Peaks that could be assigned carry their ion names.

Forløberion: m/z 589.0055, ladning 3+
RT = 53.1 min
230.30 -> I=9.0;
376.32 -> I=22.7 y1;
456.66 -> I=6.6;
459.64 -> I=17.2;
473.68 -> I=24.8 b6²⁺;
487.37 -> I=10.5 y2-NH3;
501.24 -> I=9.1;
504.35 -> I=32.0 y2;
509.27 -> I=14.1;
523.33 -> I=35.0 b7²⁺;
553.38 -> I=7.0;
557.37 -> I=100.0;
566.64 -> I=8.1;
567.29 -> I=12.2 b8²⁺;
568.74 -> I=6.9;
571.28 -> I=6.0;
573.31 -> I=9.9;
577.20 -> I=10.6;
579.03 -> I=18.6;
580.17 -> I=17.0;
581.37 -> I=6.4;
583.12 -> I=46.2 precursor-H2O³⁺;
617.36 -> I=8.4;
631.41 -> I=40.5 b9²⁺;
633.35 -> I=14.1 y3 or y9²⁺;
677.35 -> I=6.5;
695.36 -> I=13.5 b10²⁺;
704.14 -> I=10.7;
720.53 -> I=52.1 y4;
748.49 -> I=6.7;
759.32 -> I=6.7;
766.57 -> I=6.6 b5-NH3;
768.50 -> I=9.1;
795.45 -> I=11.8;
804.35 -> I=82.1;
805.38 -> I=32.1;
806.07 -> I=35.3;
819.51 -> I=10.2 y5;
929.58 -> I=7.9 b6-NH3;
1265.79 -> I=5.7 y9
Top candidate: (+229.16)-NRPVSYVSEQK(+229.16)
Certainty: 99%
Chemical formula: C72[13C]8H131N19[15N]2O23; Monoisotopic mass: 1763.9936 Da; Mass error: +0.6 ppm; Cleavages seen: 6 of 10; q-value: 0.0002; Protein's organism: Paratrimastix pyriformis

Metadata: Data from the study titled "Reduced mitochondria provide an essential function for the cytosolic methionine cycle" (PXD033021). Organism: Paratrimastix pyriformis. Experimental condition: material: cells; tmt channels: differential centrifugation subcellular fractions (LOPIT). Peptides were produced with trypsin as the protease. Acquisition details: instrument Orbitrap Fusion, fragmentation CID. Fragment m/z values are accurate only to about 0.5.